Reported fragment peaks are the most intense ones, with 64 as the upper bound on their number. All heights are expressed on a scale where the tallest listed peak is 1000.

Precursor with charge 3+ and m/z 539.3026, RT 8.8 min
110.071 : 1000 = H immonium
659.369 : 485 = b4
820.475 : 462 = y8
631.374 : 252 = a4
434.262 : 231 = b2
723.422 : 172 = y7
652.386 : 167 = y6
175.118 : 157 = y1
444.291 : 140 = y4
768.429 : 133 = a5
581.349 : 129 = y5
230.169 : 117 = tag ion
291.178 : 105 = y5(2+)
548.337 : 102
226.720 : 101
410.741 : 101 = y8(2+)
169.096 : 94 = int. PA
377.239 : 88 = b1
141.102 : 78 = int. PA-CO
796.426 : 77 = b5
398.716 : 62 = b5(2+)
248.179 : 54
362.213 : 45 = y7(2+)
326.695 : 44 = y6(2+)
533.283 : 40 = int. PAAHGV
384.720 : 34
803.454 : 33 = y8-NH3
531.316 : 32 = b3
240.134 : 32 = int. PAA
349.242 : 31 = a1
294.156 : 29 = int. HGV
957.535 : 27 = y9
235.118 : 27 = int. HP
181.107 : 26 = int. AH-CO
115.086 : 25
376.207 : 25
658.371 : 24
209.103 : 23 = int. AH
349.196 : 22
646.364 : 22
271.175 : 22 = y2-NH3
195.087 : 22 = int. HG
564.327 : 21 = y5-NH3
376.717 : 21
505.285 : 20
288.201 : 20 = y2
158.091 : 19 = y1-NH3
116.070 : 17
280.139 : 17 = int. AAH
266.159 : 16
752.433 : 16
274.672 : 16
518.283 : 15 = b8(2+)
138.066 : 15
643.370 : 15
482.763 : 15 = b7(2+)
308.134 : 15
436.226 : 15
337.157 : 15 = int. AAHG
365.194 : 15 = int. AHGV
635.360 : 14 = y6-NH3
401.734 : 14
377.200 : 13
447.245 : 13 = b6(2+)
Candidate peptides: {"[TMT6plex]-FGPQHPAAHGVLR": "99%"}
Molecular formula: C71[13C]4H115N22[15N]O17
Theoretical neutral mass: 1614.8946 Da
Precursor mass error: -5.3 ppm
Matched intensity: 88%
Cleavages seen: 11 of 12
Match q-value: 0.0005

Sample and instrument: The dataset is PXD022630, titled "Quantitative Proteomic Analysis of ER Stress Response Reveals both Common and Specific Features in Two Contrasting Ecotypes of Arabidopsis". Species of origin: Arabidopsis thaliana. Experimental condition: material: whole seedlings. Protein cleavage by trypsin. Fragment spectra were generated by HCD and measured on Q Exactive.